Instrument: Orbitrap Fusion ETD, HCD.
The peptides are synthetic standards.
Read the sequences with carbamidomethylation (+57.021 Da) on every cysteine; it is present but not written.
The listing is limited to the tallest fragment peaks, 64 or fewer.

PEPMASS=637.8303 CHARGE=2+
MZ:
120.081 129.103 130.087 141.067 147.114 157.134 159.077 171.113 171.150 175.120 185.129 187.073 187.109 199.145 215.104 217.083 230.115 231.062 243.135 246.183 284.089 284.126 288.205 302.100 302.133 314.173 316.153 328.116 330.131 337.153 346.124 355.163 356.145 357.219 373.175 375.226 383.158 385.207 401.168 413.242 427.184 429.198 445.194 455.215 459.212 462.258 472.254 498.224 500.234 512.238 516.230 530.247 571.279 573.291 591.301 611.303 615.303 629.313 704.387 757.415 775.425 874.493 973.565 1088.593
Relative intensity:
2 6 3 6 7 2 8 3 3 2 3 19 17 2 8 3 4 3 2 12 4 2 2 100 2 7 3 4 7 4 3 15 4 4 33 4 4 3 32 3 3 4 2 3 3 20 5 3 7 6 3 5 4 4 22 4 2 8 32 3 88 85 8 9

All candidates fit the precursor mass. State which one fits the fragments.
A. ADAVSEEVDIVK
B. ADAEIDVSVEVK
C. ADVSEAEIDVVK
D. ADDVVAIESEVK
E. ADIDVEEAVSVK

ADDVVAIESEVK, listed as D. Matched b and y ions per candidate: 4 for A, 7 for B, 5 for C, 15 for D and 4 for E.

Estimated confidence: 0.99
Fragment assignments: 129.103 = y1-H2O; 130.087 = y1-NH3; 147.114 = y1; 157.134 = internal-AI-CO; 159.077 = a2; 171.113 = internal-VA; 171.150 = internal-VV-CO; 185.129 = internal-AI; 187.073 = b2; 187.109 = internal-DV-CO; 199.145 = internal-VV; 215.104 = internal-DV; 217.083 = internal-ES; 231.062 = internal-DD; 243.135 = internal-IE; 246.183 = y2; 284.089 = b3-H2O; 302.100 = b3; 314.173 = internal-DVV; 316.153 = internal-SEV; 328.116 = internal-ESE-H2O; 330.131 = internal-DDV; 346.124 = internal-ESE; 357.219 = y3-H2O; 373.175 = a4; 375.226 = y3; 383.158 = b4-H2O; 385.207 = internal-DVVA; 401.168 = b4; 413.242 = internal-VAIE; 429.198 = internal-DDVV; 445.194 = internal-ESEV; 459.212 = internal-IESE; 462.258 = y4; 500.234 = b5; 571.279 = b6; 573.291 = y5-H2O; 591.301 = y5; 629.313 = p-NH3^2; 704.387 = y6; 757.415 = y7-H2O; 775.425 = y7; 874.493 = y8; 973.565 = y9; 1088.593 = y10